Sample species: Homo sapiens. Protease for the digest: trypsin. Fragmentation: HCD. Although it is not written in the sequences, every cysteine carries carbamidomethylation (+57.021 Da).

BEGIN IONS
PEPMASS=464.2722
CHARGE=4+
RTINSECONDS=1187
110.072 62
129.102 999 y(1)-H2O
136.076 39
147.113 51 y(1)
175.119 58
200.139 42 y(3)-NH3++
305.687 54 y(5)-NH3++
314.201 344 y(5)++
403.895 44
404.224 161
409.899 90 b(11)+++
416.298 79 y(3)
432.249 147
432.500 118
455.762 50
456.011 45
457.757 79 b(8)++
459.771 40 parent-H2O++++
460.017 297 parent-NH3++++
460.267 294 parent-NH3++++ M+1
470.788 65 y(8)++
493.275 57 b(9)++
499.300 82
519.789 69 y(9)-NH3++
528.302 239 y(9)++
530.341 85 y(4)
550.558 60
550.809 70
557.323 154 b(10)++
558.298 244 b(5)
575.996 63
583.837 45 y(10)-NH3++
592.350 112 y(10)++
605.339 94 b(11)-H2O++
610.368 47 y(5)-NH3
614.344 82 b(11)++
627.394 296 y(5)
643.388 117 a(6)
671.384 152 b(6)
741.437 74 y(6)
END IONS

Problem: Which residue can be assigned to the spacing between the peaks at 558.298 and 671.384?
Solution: Observed difference: 113.086. Matching residue: leucine or isoleucine (L/I). Residue mass: 113.084.

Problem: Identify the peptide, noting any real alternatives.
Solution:
1) SRISNLKDAKNPNLRK | 99%

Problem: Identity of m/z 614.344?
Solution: mz=614.344; ion=b(11)++; description=the first 11 residues (SRISNLKDAKN), charge 2+